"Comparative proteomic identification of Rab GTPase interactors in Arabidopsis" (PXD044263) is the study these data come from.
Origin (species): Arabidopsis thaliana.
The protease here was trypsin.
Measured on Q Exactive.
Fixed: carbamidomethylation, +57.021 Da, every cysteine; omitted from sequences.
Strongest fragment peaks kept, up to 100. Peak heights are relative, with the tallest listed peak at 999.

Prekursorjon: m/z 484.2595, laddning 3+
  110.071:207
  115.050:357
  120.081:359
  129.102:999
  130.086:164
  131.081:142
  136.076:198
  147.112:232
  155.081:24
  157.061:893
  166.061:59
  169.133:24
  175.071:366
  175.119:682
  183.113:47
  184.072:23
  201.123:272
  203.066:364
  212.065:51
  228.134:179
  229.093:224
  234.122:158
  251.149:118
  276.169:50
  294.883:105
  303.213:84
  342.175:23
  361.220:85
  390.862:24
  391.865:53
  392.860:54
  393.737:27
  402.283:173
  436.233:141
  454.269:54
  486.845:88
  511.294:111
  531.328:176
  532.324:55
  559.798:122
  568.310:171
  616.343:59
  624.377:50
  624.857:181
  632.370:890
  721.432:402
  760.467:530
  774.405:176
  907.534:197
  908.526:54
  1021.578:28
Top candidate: SDLNNFKTEVKR, 0.99
Chemical formula: C62H103N19O21 | Explained intensity: 49% | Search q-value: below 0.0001 | Neutral mass: 1449.757 Da | Residues whose order the peaks leave open: S1-D2
Annotated peaks:
- 120.081: imm F
- 175.071: a2
- 175.119: y1
- 203.066: b2
- 228.134: internal LN
- 229.093: internal NN
- 276.169: internal FK
- 303.213: y2
- 342.175: internal LNN
- 402.283: y3
- 454.269: y7++
- 511.294: y8++
- 531.328: y4
- 559.798: y9-NH3++
- 568.310: y9++
- 616.343: y10-NH3++
- 624.857: y10++
- 632.370: y5
- 760.467: y6
- 907.534: y7
- 1021.578: y8